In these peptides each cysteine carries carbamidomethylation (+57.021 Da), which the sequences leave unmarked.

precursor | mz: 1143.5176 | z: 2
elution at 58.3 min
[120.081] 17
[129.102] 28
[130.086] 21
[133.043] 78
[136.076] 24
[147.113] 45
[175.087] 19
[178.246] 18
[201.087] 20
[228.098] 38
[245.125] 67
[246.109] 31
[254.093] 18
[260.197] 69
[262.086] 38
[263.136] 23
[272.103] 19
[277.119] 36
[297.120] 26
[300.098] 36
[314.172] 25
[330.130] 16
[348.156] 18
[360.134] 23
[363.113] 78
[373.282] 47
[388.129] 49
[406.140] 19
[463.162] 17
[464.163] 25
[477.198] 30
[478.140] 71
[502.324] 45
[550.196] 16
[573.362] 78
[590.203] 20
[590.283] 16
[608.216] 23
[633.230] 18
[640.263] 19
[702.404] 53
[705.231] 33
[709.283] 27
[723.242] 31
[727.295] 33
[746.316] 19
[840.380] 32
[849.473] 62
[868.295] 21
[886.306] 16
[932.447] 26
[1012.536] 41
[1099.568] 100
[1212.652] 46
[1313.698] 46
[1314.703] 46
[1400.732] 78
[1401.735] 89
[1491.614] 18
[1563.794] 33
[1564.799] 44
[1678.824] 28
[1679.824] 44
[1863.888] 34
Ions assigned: 120.081 [imm(F)] | 129.102 [y1-H2O] | 130.086 [y1-NH3] | 133.043 [imm(C(cam))] | 136.076 [imm(Y)] | 147.113 [y1] | 201.087 [int EA] | 228.098 [b3-H2O] | 246.109 [b3] | 260.197 [y2] | 262.086 [int TC] | 277.119 [int FE] | 314.172 [int AEI] | 330.130 [int EAE] | 348.156 [int FEA] | 363.113 [int CW[+15.9949]] | 373.282 [y3] | 388.129 [b4-H2O] | 406.140 [b4] | 464.163 [int TCW[+15.9949]] | 477.198 [int FEAE] | 478.140 [int CW[+15.9949]D] | 502.324 [y4] | 573.362 [y5] | 590.203 [b5-H2O] | 608.216 [b5] | 702.404 [y6] | 705.231 [b6-H2O] | 723.242 [b6] | 849.473 [y7] | 868.295 [b7-H2O] | 886.306 [b7] | 932.447 [y15-NH3++] | 1012.536 [y8] | 1099.568 [y9] | 1212.652 [y10] | 1313.698 [y11] | 1314.703 [y11 iso1] | 1400.732 [y12] | 1401.735 [y12 iso1] | 1563.794 [y13] | 1564.799 [y13 iso1] | 1678.824 [y14] | 1679.824 [y14 iso1]
Likeliest peptide: SGTCW[+15.9949]DYSTLSYFEAEILK 90%
Modifications: oxidation on W5
Molecular formula: C103H148N22O35S
Precursor error: +0.4 ppm
Explained intensity: 79%
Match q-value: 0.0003
Order taken from the database: S1-T3

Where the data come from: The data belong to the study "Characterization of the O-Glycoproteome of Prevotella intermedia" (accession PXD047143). organism=Prevotella intermedia ATCC 25611 = DSM 20706. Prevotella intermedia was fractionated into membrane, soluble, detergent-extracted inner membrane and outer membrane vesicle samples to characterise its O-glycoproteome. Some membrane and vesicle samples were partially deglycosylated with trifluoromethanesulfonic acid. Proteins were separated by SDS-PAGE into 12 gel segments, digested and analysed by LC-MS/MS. Recorded for this sample: strain: ATCC 25611. The digestion used trypsin. Instrument: Orbitrap Fusion Lumos.